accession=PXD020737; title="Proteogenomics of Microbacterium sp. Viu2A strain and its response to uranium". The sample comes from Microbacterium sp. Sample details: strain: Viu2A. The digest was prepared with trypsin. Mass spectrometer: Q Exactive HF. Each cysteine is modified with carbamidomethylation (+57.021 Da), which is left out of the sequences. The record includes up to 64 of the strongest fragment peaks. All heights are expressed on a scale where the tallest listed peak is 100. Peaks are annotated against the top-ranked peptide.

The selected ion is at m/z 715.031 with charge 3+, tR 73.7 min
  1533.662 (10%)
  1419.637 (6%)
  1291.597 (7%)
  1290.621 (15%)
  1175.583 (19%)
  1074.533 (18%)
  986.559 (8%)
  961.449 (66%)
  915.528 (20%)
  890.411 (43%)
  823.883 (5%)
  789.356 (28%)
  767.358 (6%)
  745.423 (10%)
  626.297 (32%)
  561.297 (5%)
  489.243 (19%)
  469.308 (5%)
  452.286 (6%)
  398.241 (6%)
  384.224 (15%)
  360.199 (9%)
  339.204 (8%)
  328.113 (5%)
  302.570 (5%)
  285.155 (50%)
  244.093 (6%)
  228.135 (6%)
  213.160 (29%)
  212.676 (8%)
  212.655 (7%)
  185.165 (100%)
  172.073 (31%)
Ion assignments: 360.199 y(3) +QGR; 489.243 y(4) +E; 626.297 y(5) +H; 789.356 y(6) +Y; 890.411 y(7) +T; 961.449 y(8) +A; 1074.533 y(9) +L; 1175.583 y(10) +T; 1290.621 y(11) +D; 1419.637 y(12) +E; 767.358 y(13)(2+) +N; 823.883 y(14)(2+) +L; 213.160 b(2) +LV; 384.224 b(4) +NG; 185.165 a(2); 172.073 internal-NG; 228.135 internal-LN; 244.093 internal-NE; 285.155 internal-NGI; 398.241 internal-NGIL
Sequences that fit:
1. LVNGILNEDTLATYHEQGR	very high, 99%
Modifications: none; Molecular formula: C92H147N27O32; Monoisotopic mass: 2142.0705 Da; Matched intensity: 83%; Source protein: Argininosuccinate synthase (argG, A0ACD4B6H0); Neutral mass: 2142.071 Da; Order not fixed by the main ion series: L1-V2, N3-G4, Q17-R19